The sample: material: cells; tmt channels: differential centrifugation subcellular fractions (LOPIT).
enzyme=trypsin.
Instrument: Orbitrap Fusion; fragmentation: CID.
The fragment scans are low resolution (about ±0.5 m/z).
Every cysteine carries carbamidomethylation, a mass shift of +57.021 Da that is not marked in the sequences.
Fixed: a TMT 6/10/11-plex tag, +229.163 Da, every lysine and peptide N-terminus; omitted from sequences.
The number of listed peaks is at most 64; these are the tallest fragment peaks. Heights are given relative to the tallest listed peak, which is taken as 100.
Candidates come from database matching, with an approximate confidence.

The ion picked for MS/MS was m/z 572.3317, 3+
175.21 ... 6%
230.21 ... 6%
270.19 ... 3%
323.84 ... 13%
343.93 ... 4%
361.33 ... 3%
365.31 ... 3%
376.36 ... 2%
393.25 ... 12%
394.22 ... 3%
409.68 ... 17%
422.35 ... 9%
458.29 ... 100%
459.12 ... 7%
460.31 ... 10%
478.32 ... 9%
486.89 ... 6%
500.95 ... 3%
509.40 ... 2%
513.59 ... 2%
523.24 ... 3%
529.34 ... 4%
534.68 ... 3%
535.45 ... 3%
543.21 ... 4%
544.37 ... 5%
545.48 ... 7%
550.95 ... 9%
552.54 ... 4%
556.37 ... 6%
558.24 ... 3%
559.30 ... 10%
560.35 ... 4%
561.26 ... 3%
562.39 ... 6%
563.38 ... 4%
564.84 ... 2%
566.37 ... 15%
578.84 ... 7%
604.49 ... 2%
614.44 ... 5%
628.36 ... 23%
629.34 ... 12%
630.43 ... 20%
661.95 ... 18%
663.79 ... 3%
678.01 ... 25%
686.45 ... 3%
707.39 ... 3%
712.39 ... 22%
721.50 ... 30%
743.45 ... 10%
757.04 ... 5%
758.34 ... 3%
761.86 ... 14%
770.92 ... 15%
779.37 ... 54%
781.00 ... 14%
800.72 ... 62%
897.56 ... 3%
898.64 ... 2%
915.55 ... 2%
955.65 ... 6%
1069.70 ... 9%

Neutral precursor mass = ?
First m/z − 1.00728, then × 3: 1713.973 Da.

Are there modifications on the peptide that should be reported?
None.

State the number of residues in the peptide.
Length: 14 residues.

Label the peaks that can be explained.
y1 (175.21); y3 (361.33); y4 (460.31); y5 (559.30); y6 (630.43); y11 (1069.70); y12+++ (409.68); y13++ (661.95); b1 (393.25); b3++ (323.84); b9++ (578.84); b11++ (678.01); b12++ (721.50); b13++ (770.92); b12-H2O++ (712.39); b13-H2O++ (761.86); a1 (365.31); y9++ or b6++ (458.29); b10++ or b3-H2O (628.36); b4 or y7 (743.45); y8 or b5 (800.72); precursor-H2O+++ (566.37); b1 M+1 (394.22); y5 M+1 (560.35)

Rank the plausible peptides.
1. YPRPGDGLAVVSVR (99%)

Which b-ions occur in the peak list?
b1, b3, b9, b11, b12 and b13.